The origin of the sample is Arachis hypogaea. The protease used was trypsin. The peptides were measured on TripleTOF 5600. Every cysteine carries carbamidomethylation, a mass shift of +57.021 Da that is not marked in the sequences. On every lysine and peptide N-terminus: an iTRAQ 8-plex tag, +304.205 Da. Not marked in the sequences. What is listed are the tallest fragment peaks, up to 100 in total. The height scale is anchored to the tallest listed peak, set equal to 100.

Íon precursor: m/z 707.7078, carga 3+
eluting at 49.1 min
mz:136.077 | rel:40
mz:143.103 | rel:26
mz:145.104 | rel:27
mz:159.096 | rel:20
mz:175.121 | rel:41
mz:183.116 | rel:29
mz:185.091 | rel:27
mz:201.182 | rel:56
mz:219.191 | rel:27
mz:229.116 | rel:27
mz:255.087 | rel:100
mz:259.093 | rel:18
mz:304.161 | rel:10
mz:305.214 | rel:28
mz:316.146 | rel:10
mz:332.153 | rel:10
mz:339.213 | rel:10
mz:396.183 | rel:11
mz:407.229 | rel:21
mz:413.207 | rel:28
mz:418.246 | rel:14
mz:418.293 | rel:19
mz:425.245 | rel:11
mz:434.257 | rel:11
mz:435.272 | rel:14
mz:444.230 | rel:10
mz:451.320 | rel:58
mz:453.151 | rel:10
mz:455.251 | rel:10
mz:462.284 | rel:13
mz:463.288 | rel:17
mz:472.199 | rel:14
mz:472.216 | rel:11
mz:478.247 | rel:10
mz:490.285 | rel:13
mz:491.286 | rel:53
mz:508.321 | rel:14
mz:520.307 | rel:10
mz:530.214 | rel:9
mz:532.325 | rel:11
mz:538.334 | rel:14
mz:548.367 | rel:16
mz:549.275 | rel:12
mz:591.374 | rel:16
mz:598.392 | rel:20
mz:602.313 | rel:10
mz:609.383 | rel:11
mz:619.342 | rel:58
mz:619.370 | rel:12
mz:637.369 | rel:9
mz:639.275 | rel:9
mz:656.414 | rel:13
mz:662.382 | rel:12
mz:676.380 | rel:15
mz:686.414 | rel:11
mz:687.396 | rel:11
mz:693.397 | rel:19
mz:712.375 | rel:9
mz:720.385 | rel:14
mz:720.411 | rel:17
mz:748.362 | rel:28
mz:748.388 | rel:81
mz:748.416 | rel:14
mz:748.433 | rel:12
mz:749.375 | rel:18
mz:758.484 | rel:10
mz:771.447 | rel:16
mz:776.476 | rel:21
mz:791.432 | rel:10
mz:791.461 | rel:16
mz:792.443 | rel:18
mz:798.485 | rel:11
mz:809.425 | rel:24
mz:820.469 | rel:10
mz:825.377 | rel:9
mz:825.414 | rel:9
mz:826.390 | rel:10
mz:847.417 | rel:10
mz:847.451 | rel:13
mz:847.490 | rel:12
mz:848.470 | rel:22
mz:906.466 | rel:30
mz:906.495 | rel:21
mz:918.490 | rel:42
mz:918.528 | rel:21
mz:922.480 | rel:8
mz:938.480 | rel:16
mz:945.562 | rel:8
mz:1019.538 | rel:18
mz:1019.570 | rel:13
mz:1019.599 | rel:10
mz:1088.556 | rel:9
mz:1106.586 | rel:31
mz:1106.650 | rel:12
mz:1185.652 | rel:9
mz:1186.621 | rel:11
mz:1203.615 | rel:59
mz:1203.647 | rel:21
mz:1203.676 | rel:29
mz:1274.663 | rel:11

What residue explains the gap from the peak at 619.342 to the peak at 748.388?
The gap is 129.046, which matches glutamate (E), residue mass 129.043.

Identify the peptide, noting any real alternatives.
WQEVAPSIDENLFIR
How sure: 99%

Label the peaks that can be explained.
m/z 175.12: y1
m/z 316.15: internal SID
m/z 418.25: y3-NH3
m/z 435.27: y3
m/z 463.29: a1
m/z 472.20: internal IDEN
m/z 491.29: b1
m/z 602.31: y10^2
m/z 619.34: b2
m/z 662.38: y5
m/z 720.41: a3
m/z 748.39: b3
m/z 791.43: y6
m/z 847.45: b4
m/z 906.47: y7
m/z 918.49: b5
m/z 1019.54: y8
m/z 1088.56: y9-H2O
m/z 1106.59: y9
m/z 1186.62: y10-NH3
m/z 1203.65: y10
m/z 1274.66: y11

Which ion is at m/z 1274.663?
Peak at m/z 1274.663, assigned y11: the last 11 residues (APSIDENLFIR), charge 1+.

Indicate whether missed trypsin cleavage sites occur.
No missed sites.

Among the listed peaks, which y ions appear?
y1, y3, y5, y6, y7, y8, y9, y10 and y11.